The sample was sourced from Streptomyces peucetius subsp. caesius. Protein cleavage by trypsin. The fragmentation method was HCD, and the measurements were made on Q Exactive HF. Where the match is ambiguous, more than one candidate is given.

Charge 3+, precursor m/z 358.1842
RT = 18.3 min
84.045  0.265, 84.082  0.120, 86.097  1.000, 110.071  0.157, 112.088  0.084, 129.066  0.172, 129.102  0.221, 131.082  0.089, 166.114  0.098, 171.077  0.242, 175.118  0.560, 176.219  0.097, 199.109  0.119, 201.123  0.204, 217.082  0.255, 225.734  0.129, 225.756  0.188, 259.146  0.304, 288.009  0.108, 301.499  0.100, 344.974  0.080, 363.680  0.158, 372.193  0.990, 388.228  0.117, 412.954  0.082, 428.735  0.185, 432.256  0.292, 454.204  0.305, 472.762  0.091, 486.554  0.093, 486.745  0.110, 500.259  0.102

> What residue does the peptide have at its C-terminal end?
R = arginine.

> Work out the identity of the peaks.
175.118: y1+ | 166.114: y2++ | 259.146: y4++ | 372.193: y6++ | 428.735: y7++ | 217.082: b2+ | 500.259: y4-NH3+ | 363.680: y6-NH3++ | 84.045: Imm-E-H2O | 86.097: Imm-L/I | 112.088: Imm-R-NH3

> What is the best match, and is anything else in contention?
TDIPEGERR
P(correct): 95%

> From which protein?
10 kDa chaperonin (OGH68_13120, A0ABY6I900), residues 32 to 40.

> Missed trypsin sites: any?
Yes, 1: after R8.